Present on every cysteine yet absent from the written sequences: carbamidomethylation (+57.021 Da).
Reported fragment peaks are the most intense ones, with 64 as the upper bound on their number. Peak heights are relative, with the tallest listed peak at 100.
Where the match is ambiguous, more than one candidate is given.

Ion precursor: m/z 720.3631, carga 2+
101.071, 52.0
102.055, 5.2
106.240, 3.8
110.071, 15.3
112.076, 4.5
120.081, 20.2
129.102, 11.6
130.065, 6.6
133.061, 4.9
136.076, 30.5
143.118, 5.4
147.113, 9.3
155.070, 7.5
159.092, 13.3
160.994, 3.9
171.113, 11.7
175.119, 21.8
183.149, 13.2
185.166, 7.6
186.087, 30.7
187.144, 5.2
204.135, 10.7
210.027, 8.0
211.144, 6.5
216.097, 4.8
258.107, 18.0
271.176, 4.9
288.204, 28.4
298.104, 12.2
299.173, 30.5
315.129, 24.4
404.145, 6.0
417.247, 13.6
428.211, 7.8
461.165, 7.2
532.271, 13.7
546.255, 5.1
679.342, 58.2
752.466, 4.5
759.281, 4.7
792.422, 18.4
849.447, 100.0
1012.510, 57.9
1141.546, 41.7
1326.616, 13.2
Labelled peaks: Imm-Q (101.071); Imm-E (102.055); Imm-F (120.081); Imm-Y (136.076); a2 (143.118); b2 (171.113); y1 (175.119); internal-GQ (186.087); internal-QE (258.107); a3 (271.176); y2 (288.204); b3 (299.173); internal-GQE (315.129); y3 (417.247); b4 (428.211); y4 (532.271); y5 (679.342); y6 (792.422); y7 (849.447); y8 (1012.510); y9 (1141.546); y11 (1326.616)
Peptide: IGQEYGIFDEIR, confident
Formula: C65H98N16O21
Calculated monoisotopic mass: 1438.7092 Da
Share of listed intensity explained: 78%
Cleavages seen: 11 of 11
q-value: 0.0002
Precursor neutral mass: 1438.712 Da
Residues the ladder does not order: none

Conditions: Protein digestion was performed with trypsin. Run on Orbitrap Fusion. Charge deconvolution was applied to those fragments whose charge was readable.